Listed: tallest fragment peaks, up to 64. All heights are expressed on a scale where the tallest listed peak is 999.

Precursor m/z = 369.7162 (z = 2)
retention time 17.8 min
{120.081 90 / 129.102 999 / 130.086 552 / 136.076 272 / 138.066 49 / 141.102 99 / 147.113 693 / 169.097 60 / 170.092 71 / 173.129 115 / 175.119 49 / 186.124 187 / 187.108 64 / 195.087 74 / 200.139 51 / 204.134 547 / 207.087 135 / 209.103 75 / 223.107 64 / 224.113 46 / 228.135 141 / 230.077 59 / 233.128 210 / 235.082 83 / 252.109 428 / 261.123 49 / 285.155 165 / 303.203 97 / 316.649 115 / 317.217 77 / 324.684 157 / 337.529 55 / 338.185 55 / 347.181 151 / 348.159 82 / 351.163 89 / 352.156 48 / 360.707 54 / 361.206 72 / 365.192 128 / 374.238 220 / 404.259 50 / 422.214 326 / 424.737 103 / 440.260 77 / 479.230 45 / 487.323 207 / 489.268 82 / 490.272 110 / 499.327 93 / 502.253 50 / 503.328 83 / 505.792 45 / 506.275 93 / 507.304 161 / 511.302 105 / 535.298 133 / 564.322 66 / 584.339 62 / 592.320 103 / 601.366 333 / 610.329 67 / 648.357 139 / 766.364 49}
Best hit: HNLGLGK
Estimated confidence: almost certain
PTMs: none
Chemical formula: C32H55N11O9
Theoretical neutral mass: 737.4184 Da
Stretches of unproven order: none
Annotation:
ion	m/z
y(1)-H2O	129.102
y(1)-NH3	130.086
y(1)	147.113
y(2)-H2O	186.124
y(2)-NH3	187.108
int NL-CO	200.139
y(2)	204.134
a(2)	224.113
int NL	228.135
b(2)-NH3	235.082
b(2)	252.109
int NLG	285.155
y(3)	317.217
b(3)-H2O	347.181
precursor-H2O^2	360.707
precursor-NH3^2	361.206
b(3)	365.192
y(4)	374.238
b(4)	422.214
y(5)	487.323
a(5)	507.304
b(5)	535.298
a(6)	564.322
y(6)-NH3	584.339
b(6)	592.320
y(6)	601.366

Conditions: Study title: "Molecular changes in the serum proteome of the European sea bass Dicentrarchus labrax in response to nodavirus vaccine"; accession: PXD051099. Sample source (organism): Dicentrarchus labrax. The sample: material: blood serum. enzyme=trypsin. The measurements were made on Orbitrap Exploris 480.